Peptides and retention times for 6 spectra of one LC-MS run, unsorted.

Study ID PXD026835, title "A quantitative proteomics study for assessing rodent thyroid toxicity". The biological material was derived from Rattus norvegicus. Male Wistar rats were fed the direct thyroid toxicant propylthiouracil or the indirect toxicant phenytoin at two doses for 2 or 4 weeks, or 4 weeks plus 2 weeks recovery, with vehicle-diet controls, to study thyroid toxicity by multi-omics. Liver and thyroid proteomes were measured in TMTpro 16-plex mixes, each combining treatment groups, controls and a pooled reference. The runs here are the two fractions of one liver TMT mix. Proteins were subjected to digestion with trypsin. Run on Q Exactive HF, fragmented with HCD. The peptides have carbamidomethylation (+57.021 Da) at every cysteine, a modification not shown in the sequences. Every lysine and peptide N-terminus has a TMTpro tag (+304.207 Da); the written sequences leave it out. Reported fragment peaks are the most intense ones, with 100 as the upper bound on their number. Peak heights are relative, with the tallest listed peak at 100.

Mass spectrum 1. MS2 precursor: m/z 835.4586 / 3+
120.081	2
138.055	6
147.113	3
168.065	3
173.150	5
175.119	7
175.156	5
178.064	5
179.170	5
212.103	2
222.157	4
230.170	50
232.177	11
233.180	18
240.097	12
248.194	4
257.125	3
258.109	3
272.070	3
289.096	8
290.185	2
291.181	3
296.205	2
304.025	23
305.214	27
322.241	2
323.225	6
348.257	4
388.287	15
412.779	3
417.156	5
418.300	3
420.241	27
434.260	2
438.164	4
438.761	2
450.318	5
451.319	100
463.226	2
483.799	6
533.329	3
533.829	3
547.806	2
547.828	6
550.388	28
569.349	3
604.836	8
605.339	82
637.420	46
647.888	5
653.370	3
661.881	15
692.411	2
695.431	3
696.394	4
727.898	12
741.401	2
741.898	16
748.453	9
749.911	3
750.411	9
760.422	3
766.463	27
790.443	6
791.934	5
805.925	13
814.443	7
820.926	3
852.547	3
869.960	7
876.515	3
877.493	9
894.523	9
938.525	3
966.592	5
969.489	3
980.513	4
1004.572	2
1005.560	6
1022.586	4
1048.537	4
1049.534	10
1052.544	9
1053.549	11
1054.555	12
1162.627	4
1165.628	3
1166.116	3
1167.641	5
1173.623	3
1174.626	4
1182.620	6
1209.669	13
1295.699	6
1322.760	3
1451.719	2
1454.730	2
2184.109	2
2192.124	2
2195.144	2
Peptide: DKNQDLCQQESVK (prob. 99%)
Peaks accounted for: y1 = 451.319, y2 = 550.388, y3 = 637.420, y4 = 766.463, y5 = 894.523, y6 = 1022.586, y7 = 1182.620, y8 = 1295.699, b1 = 420.241, b2 = 852.547, b3 = 966.592, b3++ = 483.799, b4++ = 547.828, b5 = 1209.669, b5++ = 605.339, b6 = 1322.760, b6++ = 661.881, b7++ = 741.898, b8++ = 805.925, b9++ = 869.960, y4-H2O = 748.453, y5-H2O = 876.515, y5-NH3 = 877.493, y5-H2O++ = 438.761, y6-H2O = 1004.572, y6-NH3 = 1005.560, b6-NH3++ = 653.370, b11-NH3++ = 969.489, int(QE-H2O) = 240.097, int(QQ) = 257.125, int(QE) = 258.109, int(CQ) = 289.096, int(CQQ) = 417.156, int(KNQD) = 790.443, whole tag = 305.214
Eluted at 48.9 min

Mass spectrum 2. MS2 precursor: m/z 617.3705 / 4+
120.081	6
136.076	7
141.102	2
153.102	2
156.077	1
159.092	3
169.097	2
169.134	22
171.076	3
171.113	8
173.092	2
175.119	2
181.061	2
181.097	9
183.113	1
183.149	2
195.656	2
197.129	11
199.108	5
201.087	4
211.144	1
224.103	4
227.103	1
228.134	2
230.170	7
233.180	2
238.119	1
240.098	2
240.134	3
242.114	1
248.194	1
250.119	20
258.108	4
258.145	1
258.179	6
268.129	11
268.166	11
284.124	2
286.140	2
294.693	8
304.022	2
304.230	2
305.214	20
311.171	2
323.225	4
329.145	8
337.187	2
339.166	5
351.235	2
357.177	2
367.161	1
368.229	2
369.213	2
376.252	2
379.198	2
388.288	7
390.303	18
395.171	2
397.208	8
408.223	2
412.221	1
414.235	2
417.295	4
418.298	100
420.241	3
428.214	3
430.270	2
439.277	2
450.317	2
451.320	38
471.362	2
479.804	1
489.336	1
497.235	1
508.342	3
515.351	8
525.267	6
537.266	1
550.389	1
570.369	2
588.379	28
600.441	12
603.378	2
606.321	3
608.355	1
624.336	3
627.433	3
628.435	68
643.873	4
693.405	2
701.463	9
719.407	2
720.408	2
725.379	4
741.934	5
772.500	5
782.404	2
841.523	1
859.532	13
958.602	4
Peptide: IPLPTSAPVAEQVSALHK (prob. 99%)
Peaks accounted for: y1 = 451.320, y2 = 588.379, y2++ = 294.693, y3 = 701.463, y3++ = 351.235, y4 = 772.500, y5 = 859.532, y5++ = 430.270, y6 = 958.602, y6++ = 479.804, y8++ = 608.355, y9++ = 643.873, y10++ = 693.405, y11++ = 741.934, b1 = 418.298, b2 = 515.351, b3 = 628.435, y2-H2O = 570.369, y5-H2O = 841.523, a1 = 390.303, a3 = 600.441, int(AP-CO) = 141.102, int(AP) = 169.097, int(PV-CO) = 169.134, int(VA) = 171.113, int(AE-CO) = 173.092, int(PT-H2O) = 181.097, int(PL-CO) = 183.149, int(PV) = 197.129, int(PT) = 199.108, int(AE) = 201.087, int(PL) = 211.144, int(QV) = 228.134, int(EQ-H2O) = 240.098, int(VSA-H2O) = 240.134, int(EQ) = 258.108, int(VSA) = 258.145, int(PTS-H2O) = 268.129, int(APV) = 268.166, int(PTS) = 286.140, int(AEQ) = 329.145, int(EQV-H2O) = 339.166, int(EQV) = 357.177, int(PVAE) = 397.208, int(VAEQ) = 428.214, int(PVAEQ) = 525.267, int(PVAEQV) = 624.336, whole tag = 305.214
Eluted at 85.6 min

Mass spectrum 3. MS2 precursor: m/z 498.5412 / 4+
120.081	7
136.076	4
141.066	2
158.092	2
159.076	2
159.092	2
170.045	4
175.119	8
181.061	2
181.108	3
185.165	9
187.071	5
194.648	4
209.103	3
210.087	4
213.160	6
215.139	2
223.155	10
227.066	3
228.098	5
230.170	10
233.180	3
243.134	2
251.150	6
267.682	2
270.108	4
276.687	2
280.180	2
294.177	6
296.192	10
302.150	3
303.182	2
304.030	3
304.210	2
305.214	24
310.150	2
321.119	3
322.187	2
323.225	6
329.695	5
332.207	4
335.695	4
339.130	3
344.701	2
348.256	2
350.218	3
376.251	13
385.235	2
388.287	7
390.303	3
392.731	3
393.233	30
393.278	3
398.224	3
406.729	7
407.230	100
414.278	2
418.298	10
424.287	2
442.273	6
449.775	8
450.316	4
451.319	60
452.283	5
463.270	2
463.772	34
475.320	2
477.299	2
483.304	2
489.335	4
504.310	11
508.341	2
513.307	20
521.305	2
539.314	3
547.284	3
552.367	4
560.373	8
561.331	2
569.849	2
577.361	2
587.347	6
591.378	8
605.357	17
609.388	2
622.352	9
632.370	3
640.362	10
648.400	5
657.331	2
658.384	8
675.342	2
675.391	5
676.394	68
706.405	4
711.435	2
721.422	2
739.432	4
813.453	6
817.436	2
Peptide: AQTAHIVLEDGTK (prob. 99%)
Peaks accounted for: y1 = 451.319, y2 = 552.367, y2++ = 276.687, y3 = 609.388, y9++ = 658.384, b1 = 376.251, b2 = 504.310, b3 = 605.357, b4 = 676.394, b5 = 813.453, b5++ = 407.230, b6++ = 463.772, b7++ = 513.307, b8++ = 569.849, y2-H2O++ = 267.682, y3-H2O = 591.378, y3-H2O++ = 296.192, y4-H2O = 706.405, b3-H2O = 587.347, b5-H2O++ = 398.224, b8-NH3++ = 561.331, a1 = 348.256, a3 = 577.361, a4 = 648.400, int(GT-H2O) = 141.066, int(GT) = 159.076, int(AH-CO) = 181.108, int(IV-CO) = 185.165, int(AH) = 209.103, int(IV) = 213.160, int(LE-CO) = 215.139, int(HI-CO) = 223.155, int(LE) = 243.134, int(HI) = 251.150, int(TAH) = 310.150, int(AHI) = 322.187, int(HIV) = 350.218, whole tag = 305.214
Eluted at 56.8 min

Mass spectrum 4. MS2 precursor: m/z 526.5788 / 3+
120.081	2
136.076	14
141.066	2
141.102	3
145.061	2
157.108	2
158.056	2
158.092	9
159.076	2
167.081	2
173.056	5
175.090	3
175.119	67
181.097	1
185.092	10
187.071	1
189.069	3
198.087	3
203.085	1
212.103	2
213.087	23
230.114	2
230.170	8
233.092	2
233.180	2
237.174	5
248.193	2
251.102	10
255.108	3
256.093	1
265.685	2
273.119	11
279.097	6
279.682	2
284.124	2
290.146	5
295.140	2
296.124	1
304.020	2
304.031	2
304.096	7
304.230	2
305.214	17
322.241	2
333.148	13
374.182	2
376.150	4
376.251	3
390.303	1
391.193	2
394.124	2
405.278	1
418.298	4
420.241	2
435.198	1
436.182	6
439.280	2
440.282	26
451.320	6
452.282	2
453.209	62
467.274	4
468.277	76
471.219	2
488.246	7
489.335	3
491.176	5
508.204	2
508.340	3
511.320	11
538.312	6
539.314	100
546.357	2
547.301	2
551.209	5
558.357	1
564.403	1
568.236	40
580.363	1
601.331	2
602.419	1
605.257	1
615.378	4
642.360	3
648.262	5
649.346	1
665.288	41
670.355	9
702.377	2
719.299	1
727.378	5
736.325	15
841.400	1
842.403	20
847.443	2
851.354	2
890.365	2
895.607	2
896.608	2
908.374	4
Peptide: YAMGDAPDYDR (prob. 99%)
Peaks accounted for: y1 = 175.119, y2 = 290.146, y3 = 453.209, y4 = 568.236, y5 = 665.288, y5++ = 333.148, y6 = 736.325, y7 = 851.354, y8 = 908.374, b1 = 468.277, b2 = 539.314, b3 = 670.355, b4 = 727.378, b5 = 842.403, y1-H2O = 157.108, y1-NH3 = 158.092, y2-NH3 = 273.119, y3-H2O = 435.198, y3-NH3 = 436.182, y4-NH3 = 551.209, y5-NH3 = 648.262, y6-NH3 = 719.299, y8-H2O = 890.365, a1 = 440.282, a2 = 511.320, a3 = 642.360, int(GD-CO) = 145.061, int(DA-CO) = 159.076, int(GD) = 173.056, int(AM-CO) = 175.090, int(PD-CO) = 185.092, int(DA) = 187.071, int(MG) = 189.069, int(AM) = 203.085, int(PD) = 213.087, int(DY-CO) = 251.102, int(DY) = 279.097, int(DAP) = 284.124, int(MGD) = 304.096, int(PDY) = 376.150, int(DYD) = 394.124, int(PDYD) = 491.176, immonium Y = 136.076, whole tag = 305.214
Eluted at 55.8 min

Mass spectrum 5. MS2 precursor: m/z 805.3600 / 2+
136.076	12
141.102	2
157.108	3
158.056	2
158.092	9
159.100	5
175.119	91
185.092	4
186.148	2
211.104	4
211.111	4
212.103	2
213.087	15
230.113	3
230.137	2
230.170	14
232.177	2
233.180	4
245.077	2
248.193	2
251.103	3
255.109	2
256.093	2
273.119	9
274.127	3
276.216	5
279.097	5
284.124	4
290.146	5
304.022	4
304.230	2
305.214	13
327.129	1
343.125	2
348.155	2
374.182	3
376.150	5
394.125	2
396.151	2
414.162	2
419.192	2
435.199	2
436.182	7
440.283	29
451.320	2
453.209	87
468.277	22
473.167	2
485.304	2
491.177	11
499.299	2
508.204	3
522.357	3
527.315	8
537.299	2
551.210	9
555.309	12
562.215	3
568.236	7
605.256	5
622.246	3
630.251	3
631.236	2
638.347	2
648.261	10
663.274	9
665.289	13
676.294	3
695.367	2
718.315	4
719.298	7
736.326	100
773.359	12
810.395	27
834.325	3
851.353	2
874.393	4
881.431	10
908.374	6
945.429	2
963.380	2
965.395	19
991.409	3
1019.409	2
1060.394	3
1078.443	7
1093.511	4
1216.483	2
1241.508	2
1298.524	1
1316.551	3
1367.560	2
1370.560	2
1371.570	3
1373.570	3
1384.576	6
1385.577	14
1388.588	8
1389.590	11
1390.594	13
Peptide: YSM[Oxidation]GDAPDYDR (prob. 99%)
Peaks accounted for: y1 = 175.119, y2 = 290.146, y3 = 453.209, y4 = 568.236, y5 = 665.289, y6 = 736.326, y7 = 851.353, y8 = 908.374, b1 = 468.277, b2 = 555.309, b5 = 874.393, b6 = 945.429, y1-H2O = 157.108, y1-NH3 = 158.092, y2-NH3 = 273.119, y3-H2O = 435.199, y3-NH3 = 436.182, y4-NH3 = 551.210, y5-NH3 = 648.261, y6-H2O = 718.315, y6-NH3 = 719.298, y7-NH3 = 834.325, y9-CH4SO = 991.409, y10-CH4SO = 1078.443, b2-H2O = 537.299, b3-CH4SO = 638.347, b4-CH4SO = 695.367, b5-CH4SO = 810.395, b6-CH4SO = 881.431, b8-CH4SO = 1093.511, a1 = 440.283, a2 = 527.315, precursor-CH4SO++ = 773.359, int(PD-CO) = 185.092, int(PD) = 213.087, int(DY-CO) = 251.103, int(DY) = 279.097, int(DAP) = 284.124, int(PDY) = 376.150, int(DYD) = 394.125, int(PDYD) = 491.177, immonium Y = 136.076, whole tag = 305.214
Eluted at 43.5 min

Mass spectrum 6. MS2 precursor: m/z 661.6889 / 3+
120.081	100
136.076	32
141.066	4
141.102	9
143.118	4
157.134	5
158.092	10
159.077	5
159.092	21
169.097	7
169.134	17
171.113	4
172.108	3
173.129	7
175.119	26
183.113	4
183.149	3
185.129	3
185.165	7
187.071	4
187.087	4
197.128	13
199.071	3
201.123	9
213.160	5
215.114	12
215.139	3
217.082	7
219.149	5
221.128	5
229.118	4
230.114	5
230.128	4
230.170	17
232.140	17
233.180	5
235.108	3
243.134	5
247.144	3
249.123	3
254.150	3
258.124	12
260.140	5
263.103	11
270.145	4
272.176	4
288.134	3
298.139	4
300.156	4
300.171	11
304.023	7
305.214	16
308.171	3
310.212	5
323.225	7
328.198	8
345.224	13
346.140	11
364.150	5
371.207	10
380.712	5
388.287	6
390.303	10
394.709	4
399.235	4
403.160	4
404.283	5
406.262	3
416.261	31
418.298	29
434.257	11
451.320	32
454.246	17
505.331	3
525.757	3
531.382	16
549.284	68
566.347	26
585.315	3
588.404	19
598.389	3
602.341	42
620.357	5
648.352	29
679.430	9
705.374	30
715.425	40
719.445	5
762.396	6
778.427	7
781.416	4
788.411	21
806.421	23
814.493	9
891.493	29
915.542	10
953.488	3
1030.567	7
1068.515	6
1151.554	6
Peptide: EDVGTFDTVLWAIGR (prob. 99%)
Peaks accounted for: y1 = 175.119, y2 = 232.140, y3 = 345.224, y4 = 416.261, y5 = 602.341, y6 = 715.425, y7 = 814.493, y8 = 915.542, y9 = 1030.567, b1 = 434.257, b2 = 549.284, b3 = 648.352, b4 = 705.374, b5 = 806.421, b6 = 953.488, b7 = 1068.515, y1-NH3 = 158.092, y2-NH3 = 215.114, y3-NH3 = 328.198, y4-NH3 = 399.235, y5-NH3 = 585.315, b5-H2O = 788.411, b8-H2O = 1151.554, a1 = 406.262, a3 = 620.357, a5 = 778.427, int(GT-H2O) = 141.066, int(IG-CO) = 143.118, int(AI-CO) = 157.134, int(GT) = 159.077, int(IG) = 171.113, int(TV-CO) = 173.129, int(TV-H2O) = 183.113, int(AI) = 185.129, int(VL-CO) = 185.165, int(DT-H2O) = 199.071, int(TV) = 201.123, int(VL) = 213.160, int(DT) = 217.082, int(TF-CO) = 221.128, int(WA-CO) = 230.128, int(FD-CO) = 235.108, int(TF) = 249.123, int(WA) = 258.124, int(FD) = 263.103, int(LW-CO) = 272.176, int(LW) = 300.171, int(TFD-H2O) = 346.140, int(TFD) = 364.150, int(LWA) = 371.207, immonium F = 120.081, immonium W = 159.092, whole tag = 305.214
Eluted at 111.8 min